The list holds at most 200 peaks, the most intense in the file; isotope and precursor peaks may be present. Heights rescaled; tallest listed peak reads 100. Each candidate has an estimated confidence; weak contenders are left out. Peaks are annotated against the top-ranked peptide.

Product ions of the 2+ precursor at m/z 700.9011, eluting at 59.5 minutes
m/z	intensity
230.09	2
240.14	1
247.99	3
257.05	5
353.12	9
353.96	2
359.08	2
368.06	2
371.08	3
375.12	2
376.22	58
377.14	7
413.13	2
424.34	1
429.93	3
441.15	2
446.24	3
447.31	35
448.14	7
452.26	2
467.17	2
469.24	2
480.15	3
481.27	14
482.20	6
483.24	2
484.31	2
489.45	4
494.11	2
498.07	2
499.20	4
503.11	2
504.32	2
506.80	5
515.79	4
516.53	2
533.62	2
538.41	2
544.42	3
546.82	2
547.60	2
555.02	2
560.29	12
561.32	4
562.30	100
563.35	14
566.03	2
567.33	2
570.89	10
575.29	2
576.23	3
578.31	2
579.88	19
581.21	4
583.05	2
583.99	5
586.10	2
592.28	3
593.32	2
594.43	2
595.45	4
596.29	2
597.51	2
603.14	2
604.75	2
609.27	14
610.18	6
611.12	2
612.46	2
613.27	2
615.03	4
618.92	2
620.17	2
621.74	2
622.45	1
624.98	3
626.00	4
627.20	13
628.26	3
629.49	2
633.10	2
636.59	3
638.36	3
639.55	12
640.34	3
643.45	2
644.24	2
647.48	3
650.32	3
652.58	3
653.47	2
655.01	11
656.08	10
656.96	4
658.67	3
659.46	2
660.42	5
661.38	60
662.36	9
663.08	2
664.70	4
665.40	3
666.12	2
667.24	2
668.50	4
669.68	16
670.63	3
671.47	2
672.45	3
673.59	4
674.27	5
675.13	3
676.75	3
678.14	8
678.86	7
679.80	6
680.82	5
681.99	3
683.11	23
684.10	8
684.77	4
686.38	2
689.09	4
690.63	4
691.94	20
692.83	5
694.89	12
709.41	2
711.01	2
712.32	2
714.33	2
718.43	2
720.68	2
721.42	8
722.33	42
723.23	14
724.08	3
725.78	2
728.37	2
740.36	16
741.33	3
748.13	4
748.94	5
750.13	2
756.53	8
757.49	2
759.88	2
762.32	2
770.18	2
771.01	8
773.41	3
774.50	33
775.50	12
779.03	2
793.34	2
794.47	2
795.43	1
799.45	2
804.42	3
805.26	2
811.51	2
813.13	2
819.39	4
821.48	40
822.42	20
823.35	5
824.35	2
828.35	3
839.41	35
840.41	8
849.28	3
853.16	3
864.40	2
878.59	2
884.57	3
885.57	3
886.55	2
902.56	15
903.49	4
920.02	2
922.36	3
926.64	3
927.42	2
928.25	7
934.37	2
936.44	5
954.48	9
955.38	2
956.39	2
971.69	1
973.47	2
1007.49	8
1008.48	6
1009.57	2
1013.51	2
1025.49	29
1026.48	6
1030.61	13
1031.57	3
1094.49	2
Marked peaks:
353.12 → b3-H2O
353.96 → b3-H2O M+1
371.08 → b3
376.22 → y1
377.14 → y1 M+1
447.31 → y2
448.14 → y2 M+1
481.27 → b4-H2O
499.20 → b4
562.30 → y3
563.35 → y3 M+1
570.89 → y8-H2O++
579.88 → y8++
609.27 → b5-H2O
627.20 → b5
628.26 → b5 M+1
661.38 → y4
662.36 → y4 M+1
691.94 → prec-H2O++
722.33 → b6-H2O
723.23 → b6-H2O M+1
740.36 → b6
741.33 → b6 M+1
756.53 → y5-H2O
757.49 → y5-H2O M+1
774.50 → y5
775.50 → y5 M+1
821.48 → b7-H2O
839.41 → b7
840.41 → b7 M+1
902.56 → y6
903.49 → y6 M+1
936.44 → b8-H2O
954.48 → b8
955.38 → b8 M+1
1007.49 → b9-H2O
1013.51 → y7-NH3
1025.49 → b9
1026.48 → b9 M+1
1030.61 → y7
1031.57 → y7 M+1
Interpretation: ELQQQLVDAK[+229.1629] [very strong, 99%]
Mods: a TMT 6/10/11-plex tag on K10
Elemental formula: C58[13C]4H106N15[15N]O20
Monoisotopic mass: 1399.7874 Da
Precursor mass error: +0.2 ppm
Protein match: Gamma-taxilin (TXLNG, Q9NUQ3)
Protein's organism: Homo sapiens
Residues the ladder does not order: E1-L2

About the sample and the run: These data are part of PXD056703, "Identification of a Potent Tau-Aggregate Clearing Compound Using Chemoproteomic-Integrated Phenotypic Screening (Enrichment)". The specimen is from Homo sapiens. Live SH-SY5Y cells treated with probe (5 µM) ± competitor (25 µM) 30 min; lysis, CuAAC click to biotin-azide, MeOH/CHCl3 precipitation, reduction/alkylation, streptavidin enrichment, on-bead trypsin digestion, TMT labelling, fractionation; Orbitrap Fusion Lumos. Conditions of this sample: strain: SH-SY5Y; material: cell lysate; extract: streptavidin enrichment of probe-labelled proteins. Proteins were cut into peptides with trypsin. The fragmentation method was CID, and the measurements were made on Orbitrap Fusion Lumos. Fragment tolerance: 0.5 m/z.